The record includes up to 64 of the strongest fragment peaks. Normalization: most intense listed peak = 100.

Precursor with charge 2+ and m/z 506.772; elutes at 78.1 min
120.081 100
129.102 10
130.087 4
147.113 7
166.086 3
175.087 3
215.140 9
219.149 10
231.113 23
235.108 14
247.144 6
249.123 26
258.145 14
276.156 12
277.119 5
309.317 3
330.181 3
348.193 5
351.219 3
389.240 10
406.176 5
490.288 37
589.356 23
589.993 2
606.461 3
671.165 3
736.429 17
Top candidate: EFFVTLEK (prob. 0.99)
Monoisotopic mass: 1011.5277 Da; Bond coverage: 6 of 7; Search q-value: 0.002; Observed mass: 1011.529 Da; Cleavage: one end was not made by the enzyme
Peak annotations: Imm-F at 120.081 | y4 at 490.288 | a2 at 249.123 | y5 at 589.356 | y6 at 736.429 | y2-H2O at 258.145 | y2 at 276.156 | y1-H2O at 129.102 | y3 at 389.240 | int. FV-CO at 219.149 | int. TL at 215.140 | y1 at 147.113 | int. FV at 247.144 | b3-H2O at 406.176 | int. FVT at 348.193 | b2 at 277.119 | y1-NH3 at 130.087 | int. FVT-H2O at 330.181

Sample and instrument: Digestion protease: Asp-N. Tandem mass spectra were obtained on Orbitrap Exploris 480 by means of HCD fragmentation.